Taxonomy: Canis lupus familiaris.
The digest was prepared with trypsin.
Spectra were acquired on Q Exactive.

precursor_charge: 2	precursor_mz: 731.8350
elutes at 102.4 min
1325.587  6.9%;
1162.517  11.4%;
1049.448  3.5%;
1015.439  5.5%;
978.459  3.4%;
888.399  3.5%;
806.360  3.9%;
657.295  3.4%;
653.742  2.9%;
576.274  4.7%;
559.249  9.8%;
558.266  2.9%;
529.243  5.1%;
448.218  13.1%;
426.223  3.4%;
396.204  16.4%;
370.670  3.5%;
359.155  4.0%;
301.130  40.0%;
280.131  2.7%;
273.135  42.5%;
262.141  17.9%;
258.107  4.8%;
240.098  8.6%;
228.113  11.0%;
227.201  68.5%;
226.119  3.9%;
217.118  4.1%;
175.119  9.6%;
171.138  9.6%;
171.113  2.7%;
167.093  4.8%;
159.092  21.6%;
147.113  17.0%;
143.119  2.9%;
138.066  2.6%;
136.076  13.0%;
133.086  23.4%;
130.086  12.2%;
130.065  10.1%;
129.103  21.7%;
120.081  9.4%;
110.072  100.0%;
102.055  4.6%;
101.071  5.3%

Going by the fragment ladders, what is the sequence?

The precursor is at m/z 731.8350, its charge is 2+, and its neutral mass is 1461.655 Da.

y series, read from the C-terminus, beginning at water plus a proton (19.018):
y1 147.113: +128.095 = K
y2 262.141: +115.028 = D
y3 448.218: +186.077 = W
y4 576.274: +128.056 = Q
y6 806.360: +230.086 = a gap, perhaps E + T
y8 1049.448: +243.088 = a gap, perhaps D + Q, or E + N, or G + W
y9 1162.517: +113.069 = L/I
y10 1325.587: +163.070 = Y
Step from the final y ion to the whole peptide (MH+): 137.08 = H

b ladder (N-terminus first), start = proton (1.007):
b2 301.130: +300.123 = a gap, perhaps H + Y, or N + W
b4 529.243: +228.113 = a gap, perhaps D + L/I, or E + V, or M + P
b5 657.295: +128.052 = Q
b? 1015.439: +358.144 = residues not identified by this step
From the last b ion up to MH+ less water: 429.21 = residues not identified by this step

Given the precursor mass, the b ion at 529.243 and the y ion at 1049.448 break bonds that are 115.02 apart: D

These singly charged ions give only part of the sequence: HYLDQ<230.086>QWDK. L is written for L/I.

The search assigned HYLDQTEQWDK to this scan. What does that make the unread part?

TE accounts for the 230.086 gap (calc. 230.090).
The peptide's calculated mass is 1461.652 Da.

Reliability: confident, 99%
Peak labels: 101.07 Q immonium; 102.06 E immonium; 110.07 H immonium; 129.10 y1-H2O; 130.09 y1-NH3; 136.08 Y immonium; 147.11 y1; 159.09 W immonium; 240.10 EQ-H2O internal; 258.11 EQ internal; 262.14 y2; 273.14 a2; 301.13 b2; 359.16 QTE internal; 370.67 b6-H2O²⁺; 396.20 b3-H2O; 448.22 y3; 529.24 b4; 558.27 y4-H2O; 559.25 y4-NH3; 576.27 y4; 657.30 b5; 806.36 y6; 1015.44 b8; 1049.45 y8; 1162.52 y9; 1325.59 y10